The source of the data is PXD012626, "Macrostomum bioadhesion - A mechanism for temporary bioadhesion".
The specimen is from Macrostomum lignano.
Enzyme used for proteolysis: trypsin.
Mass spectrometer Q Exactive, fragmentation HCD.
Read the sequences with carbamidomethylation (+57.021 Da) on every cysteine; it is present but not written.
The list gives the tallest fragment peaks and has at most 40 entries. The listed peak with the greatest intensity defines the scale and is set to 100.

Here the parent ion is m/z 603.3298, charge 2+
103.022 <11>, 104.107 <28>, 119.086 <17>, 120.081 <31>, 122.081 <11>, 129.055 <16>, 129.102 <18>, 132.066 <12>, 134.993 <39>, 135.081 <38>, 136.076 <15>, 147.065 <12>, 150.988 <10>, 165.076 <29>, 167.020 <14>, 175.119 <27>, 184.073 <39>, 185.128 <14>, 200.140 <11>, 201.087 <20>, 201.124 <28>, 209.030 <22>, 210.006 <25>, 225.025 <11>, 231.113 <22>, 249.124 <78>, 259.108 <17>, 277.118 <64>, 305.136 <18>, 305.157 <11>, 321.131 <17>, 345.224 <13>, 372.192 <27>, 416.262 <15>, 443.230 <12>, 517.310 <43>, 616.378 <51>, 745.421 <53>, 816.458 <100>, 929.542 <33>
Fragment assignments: y1 = 175.119 | y3 = 345.224 | y4 = 416.262 | y5 = 517.310 | y6 = 616.378 | y7 = 745.421 | y8 = 816.458 | y9 = 929.542 | b2 = 277.118 | b2-H2O = 259.108 | b3-H2O = 372.192 | b4-H2O = 443.230 | a2 = 249.124 | internal IA = 185.128 | internal AE = 201.087 | internal VT = 201.124 | imm. F = 120.081
Proposed peptides: {"EFIAEVTAGLR": "99%"}
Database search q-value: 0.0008